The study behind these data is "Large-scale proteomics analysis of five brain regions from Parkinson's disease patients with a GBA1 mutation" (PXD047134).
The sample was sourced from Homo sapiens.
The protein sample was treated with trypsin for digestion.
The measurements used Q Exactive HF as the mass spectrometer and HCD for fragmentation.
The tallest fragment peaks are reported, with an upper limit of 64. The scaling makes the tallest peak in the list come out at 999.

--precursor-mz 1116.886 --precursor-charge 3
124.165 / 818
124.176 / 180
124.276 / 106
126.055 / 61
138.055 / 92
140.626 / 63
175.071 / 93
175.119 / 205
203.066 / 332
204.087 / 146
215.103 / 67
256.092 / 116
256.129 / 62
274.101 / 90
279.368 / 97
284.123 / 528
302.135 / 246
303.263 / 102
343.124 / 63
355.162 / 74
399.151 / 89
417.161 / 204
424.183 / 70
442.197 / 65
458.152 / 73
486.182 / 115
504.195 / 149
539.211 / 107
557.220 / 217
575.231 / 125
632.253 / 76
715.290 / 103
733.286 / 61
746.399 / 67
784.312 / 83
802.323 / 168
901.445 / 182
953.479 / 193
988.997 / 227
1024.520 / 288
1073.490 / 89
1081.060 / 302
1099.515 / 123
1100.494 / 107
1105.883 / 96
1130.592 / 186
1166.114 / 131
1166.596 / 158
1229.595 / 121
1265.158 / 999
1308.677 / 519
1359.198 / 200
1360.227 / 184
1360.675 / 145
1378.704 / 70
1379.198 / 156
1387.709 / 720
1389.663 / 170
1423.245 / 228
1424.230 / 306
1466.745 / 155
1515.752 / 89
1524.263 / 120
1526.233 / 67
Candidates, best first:
1. DSVDSAGTSPTAVLAAGEEVGAGGGPGGGRPGAGTPLR | 0.90
Calculated monoisotopic mass: 3347.6342 Da; Bond coverage: 16 of 37; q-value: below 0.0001; From protein: Tumor protein p63-regulated gene 1-like protein (TPRG1L, Q5T0D9); Location: 6-43; Observed mass: 3347.636 Da; Order taken from the database: D1-S2, P10-T11, G17-V20, G21-L37
Fragment matches: a2 at 175.07, y1 at 175.12, b2 at 203.07, VD internal at 215.10, DSA-H2O internal at 256.09, GTP internal at 256.13, DSA internal at 274.10, b3-H2O at 284.12, b3 at 302.14, b4-H2O at 399.15, b4 at 417.16, b5-H2O at 486.18, b5 at 504.20, b6-H2O at 557.22, b6 at 575.23, b7 at 632.25, b8-H2O at 715.29, y18^2 at 746.40, b9-H2O at 802.32, y22^2 at 953.48, y23^2 at 989.00, y24^2 at 1024.52, y25^2 at 1081.06, y26^2 at 1130.59, y27^2 at 1166.11, y29^2 at 1265.16, y30^2 at 1308.68, y31^2 at 1359.20, y32-H2O^2 at 1378.70, y32-NH3^2 at 1379.20, y32^2 at 1387.71, y33^2 at 1423.25, y34^2 at 1466.75, y35-NH3^2 at 1515.75, y35^2 at 1524.26